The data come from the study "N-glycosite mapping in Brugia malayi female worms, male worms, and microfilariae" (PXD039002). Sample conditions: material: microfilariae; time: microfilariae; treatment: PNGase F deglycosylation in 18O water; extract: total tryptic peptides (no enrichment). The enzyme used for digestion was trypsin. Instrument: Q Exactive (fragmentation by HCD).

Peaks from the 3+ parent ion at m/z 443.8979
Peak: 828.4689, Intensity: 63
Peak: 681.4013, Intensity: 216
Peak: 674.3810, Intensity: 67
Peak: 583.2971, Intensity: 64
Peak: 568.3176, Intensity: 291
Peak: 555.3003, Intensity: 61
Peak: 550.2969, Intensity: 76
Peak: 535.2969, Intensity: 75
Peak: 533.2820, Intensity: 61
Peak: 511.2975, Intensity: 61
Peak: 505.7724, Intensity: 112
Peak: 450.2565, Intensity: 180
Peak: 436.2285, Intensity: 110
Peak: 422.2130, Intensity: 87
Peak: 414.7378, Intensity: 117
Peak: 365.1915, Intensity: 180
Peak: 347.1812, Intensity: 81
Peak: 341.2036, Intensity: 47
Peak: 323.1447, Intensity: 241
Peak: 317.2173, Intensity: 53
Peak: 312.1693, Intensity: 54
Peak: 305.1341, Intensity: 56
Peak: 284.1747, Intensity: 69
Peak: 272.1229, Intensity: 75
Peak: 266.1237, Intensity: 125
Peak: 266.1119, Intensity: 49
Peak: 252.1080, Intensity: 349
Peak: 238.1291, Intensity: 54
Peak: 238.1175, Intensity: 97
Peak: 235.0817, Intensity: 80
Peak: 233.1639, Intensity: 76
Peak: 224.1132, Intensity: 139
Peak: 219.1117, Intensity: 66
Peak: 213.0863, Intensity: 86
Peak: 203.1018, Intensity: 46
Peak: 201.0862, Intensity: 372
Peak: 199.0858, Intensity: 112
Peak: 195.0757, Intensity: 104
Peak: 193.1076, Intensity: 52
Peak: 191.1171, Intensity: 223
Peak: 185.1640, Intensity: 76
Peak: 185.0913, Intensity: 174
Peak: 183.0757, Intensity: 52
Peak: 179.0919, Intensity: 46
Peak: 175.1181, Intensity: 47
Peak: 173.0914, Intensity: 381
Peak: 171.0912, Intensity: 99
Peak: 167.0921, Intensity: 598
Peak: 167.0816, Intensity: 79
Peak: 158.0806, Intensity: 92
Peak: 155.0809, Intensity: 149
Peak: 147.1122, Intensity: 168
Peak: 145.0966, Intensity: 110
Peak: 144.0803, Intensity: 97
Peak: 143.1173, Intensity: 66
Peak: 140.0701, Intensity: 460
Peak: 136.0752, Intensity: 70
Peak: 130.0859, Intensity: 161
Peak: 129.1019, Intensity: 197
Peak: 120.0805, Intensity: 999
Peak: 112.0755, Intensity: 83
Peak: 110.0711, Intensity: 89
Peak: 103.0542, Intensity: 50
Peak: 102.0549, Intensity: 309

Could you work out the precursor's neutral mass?
Subtract 1.00728 from the m/z and multiply the result by 3: 1328.672 Da.

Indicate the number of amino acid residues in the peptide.
Residue count: 12.

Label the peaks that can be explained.
  147.1122 y1 +K
  317.2173 y3 +AV
  511.2975 y4 +H(+57.02)
  568.3176 y5 +G
  681.4013 y6 +L
  341.2036 y6 2+
  828.4689 y7 +F
  414.7378 y7 2+
  450.2565 y8 2+ +A
  550.2969 y10 2+ +AE
  129.1019 y1-H2O
  130.0859 y1-NH3
  505.7724 y9-H2O 2+
  213.0863 b2-H2O
  102.0549 a1
  203.1018 a2
  272.1229 AEA internal
  323.1447 GH(+57.02)A internal
  365.1915 LGH(+57.02) internal
  422.2130 GH(+57.02)AV internal
  436.2285 LGH(+57.02)A internal
  110.0711 H immonium
  120.0805 F immonium

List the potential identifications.
ETAEAFLGH(+57.02)AVK
Estimated probability: 0.90
Runners-up: nothing close

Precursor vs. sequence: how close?
The calculated m/z is 443.8981, so the error is -0.4 ppm.

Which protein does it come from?
Heat shock 70 kDa protein (HSP70, P27541), residues 129 to 140; it is shared, with other genes numbering 1.